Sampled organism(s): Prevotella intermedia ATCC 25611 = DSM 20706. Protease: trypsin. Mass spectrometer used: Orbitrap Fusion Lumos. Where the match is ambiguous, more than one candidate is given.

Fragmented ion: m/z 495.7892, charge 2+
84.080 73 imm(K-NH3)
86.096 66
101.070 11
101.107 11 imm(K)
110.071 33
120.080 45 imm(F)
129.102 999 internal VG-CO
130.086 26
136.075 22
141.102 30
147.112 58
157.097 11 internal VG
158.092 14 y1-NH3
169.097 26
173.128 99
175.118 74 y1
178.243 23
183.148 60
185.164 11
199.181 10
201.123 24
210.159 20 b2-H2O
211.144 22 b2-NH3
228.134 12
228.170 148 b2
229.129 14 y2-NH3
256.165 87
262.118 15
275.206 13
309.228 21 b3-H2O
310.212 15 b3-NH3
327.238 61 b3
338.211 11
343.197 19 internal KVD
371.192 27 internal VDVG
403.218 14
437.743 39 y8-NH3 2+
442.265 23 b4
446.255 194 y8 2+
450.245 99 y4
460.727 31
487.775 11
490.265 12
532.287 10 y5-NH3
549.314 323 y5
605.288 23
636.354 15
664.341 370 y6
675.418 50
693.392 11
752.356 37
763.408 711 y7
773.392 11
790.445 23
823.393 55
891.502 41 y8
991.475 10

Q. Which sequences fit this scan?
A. VKVDVGFAR - 99%

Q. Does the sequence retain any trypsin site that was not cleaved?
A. The missed-cleavage count is 1, with no cut after K2.

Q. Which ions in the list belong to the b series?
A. b2, b3 and b4.